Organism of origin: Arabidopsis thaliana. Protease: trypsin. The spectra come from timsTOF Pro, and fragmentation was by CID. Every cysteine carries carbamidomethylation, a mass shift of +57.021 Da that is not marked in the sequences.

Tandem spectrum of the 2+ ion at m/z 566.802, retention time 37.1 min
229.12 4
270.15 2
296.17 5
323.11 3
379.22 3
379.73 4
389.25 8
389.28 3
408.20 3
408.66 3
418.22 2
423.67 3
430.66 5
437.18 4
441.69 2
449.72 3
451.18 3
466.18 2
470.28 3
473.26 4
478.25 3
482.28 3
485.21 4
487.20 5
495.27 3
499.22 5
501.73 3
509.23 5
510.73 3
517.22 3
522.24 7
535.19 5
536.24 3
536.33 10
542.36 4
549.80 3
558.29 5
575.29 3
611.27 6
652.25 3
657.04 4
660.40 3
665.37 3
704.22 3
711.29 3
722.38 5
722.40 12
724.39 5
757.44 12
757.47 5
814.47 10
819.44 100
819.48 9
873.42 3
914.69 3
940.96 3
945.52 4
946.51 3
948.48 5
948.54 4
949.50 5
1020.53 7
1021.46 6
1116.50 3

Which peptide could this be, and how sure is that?
* LAEPGEFTLR [near certain, 99%]

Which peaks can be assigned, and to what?
389.25 is y3 +TLR | 536.33 is y4 +F | 665.37 is y5 +E | 722.38 is y6 +G | 819.44 is y7 +P | 948.48 is y8 +E | 296.17 is b3-H2O | 558.29 is precursor-NH3²⁺

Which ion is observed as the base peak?
m/z 819.44 is assigned as y7, that is, the last 7 residues (PGEFTLR), charge 1+.

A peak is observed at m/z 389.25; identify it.
mz=389.25; ion=y3; description=the last 3 residues (TLR), charge 1+

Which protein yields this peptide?
(thale cress) hypothetical protein (AT9943_LOCUS5793, A0A7G2E5H3), residues 875 to 884; number of other genes with the same peptide: 4.